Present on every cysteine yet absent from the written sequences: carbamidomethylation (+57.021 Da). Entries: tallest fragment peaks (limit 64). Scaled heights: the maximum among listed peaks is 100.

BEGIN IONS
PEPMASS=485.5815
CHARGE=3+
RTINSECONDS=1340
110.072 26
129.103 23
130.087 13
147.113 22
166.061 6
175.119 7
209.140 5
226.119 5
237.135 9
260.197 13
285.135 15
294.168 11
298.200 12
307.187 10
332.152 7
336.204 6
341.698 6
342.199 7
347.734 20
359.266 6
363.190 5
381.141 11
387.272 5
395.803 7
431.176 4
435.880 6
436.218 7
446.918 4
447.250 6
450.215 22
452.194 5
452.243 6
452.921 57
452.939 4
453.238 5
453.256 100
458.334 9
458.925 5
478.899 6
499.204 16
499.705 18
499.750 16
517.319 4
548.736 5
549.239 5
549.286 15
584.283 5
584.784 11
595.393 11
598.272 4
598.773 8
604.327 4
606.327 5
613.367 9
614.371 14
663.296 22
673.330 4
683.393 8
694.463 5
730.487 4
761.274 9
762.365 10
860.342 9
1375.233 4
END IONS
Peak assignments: 147.113 y1; 260.197 y2; 359.266 y3; 458.334 y4; 595.393 y5; 298.200 y5^2+; 694.463 y6; 347.734 y6^2+; 294.168 b2; 761.274 b6; 381.141 b6^2+; 860.342 b7; 499.204 b8^2+; 548.736 b9^2+; 598.272 b10^2+; 129.103 y1-18; 130.087 y1-17; 363.190 b3-98; 663.296 b6-98; 332.152 b6-98^2+; 762.365 b7-98; 450.215 b8-98^2+; 499.750 b9-98^2+; 549.286 b10-98^2+; 452.921 precursor-98^3+; 209.140 int. VH-28; 237.135 int. VH; 336.204 int. VHV; 110.072 H immonium; 499.705 b8^2+ isotope; 549.239 b9^2+ isotope
Ranking: {"RHS(ph)GQDVHVVLK": "firm"}
PTMs: phosphorylation on S3; Elemental formula: C59H100N21O20P; Calculated mass: 1453.7191 Da; Error: +2.4 ppm; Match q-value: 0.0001; Source protein: NSFL1 cofactor p47 (Nsfl1c, Q9CZ44); Residues: 174-185; Species: Mus musculus; Precursor neutral mass: 1453.723 Da

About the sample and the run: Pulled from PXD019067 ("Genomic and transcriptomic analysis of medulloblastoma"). The sample analysed here came from Mus musculus. Primary cerebellar neural progenitor cells, trypsin digestion, phosphopeptide analysis; nano-LC (EASY-nLC 1200, PepMap C18, 260 min gradient) on Orbitrap Fusion Lumos, data-dependent HCD MS/MS, label-free; PEAKS Studio 8.5. Conditions of this sample: material: cerebellar neural progenitor cells (primary culture); extract: phosphopeptides. The protease here was trypsin.